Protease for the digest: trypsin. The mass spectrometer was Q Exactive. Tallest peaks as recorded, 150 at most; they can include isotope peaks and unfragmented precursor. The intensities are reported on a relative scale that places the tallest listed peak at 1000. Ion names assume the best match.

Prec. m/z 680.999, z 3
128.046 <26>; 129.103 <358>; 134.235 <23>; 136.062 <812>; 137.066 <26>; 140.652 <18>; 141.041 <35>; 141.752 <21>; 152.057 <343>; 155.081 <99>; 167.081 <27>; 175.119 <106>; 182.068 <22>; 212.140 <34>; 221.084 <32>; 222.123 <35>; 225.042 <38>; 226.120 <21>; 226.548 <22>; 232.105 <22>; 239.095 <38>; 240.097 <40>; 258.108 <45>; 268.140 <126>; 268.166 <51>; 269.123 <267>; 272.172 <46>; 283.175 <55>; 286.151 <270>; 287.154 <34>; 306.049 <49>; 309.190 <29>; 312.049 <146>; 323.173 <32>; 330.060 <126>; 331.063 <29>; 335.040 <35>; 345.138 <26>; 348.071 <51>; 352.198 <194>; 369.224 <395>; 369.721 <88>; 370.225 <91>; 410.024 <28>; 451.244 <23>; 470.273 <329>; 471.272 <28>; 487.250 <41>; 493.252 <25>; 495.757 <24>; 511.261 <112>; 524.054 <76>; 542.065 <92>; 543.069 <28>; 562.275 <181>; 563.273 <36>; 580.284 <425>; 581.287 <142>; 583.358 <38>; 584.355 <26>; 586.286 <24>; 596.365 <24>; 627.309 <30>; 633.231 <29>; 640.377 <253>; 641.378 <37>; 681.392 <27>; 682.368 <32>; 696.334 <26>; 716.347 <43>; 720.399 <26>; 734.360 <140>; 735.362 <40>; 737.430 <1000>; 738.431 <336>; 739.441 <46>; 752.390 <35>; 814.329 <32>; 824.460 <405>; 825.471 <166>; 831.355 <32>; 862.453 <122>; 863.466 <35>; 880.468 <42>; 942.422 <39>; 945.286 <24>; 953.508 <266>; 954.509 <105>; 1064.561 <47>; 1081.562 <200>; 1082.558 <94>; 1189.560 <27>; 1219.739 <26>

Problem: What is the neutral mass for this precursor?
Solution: Evaluating 3 × (m/z − 1.00728) gives 2039.975 Da.

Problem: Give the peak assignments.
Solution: 175.119 (y1 +R), 272.172 (y2 +P), 369.224 (y3 +P), 470.273 (y4 +T), 583.358 (y5 +I), 640.377 (y6 +G), 737.430 (y7 +P), 824.460 (y8 +S), 953.508 (y9 +E), 1081.562 (y10 +Q), 286.151 (b2 +ER), 511.261 (b4 +PQ), 352.198 (y3-NH3), 283.175 (y5-H2O++), 720.399 (y7-NH3), 268.140 (b2-H2O), 269.123 (b2-NH3), 493.252 (b4-H2O), 580.284 (b5-H3PO4), 734.360 (b7-H3PO4), 814.329 (b7-H2O), 862.453 (b8-H3PO4), 942.422 (b8-H2O), 495.757 (b9-H3PO4++), 155.081 (internal-PG), 226.120 (internal-PQ), 240.097 (internal-QE-H2O), 258.108 (internal-QE), 268.166 (internal-PGI), 345.138 (internal-QES), 627.309 (internal-PGKQES), 287.154 (b2 isotope), 370.225 (y3 isotope), 471.272 (y4 isotope), 581.287 (b5-H3PO4 isotope), 641.378 (y6 isotope), 735.362 (b7-H3PO4 isotope), 738.431 (y7 isotope), 739.441 (y7 2nd isotope), 954.509 (y9 isotope), 1082.558 (y10 isotope)

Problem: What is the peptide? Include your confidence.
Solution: ERPQS(ph)PGKQESPGITPPR
Estimated probability: 99%
Next best: none close

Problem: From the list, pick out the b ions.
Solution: b2 and b4.

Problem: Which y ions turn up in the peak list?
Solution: y1, y2, y3, y4, y5, y6, y7, y8, y9 and y10.

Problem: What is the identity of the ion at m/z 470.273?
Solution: The ion at m/z 470.273 is y4, corresponding to the last 4 residues (TPPR), charge 1+.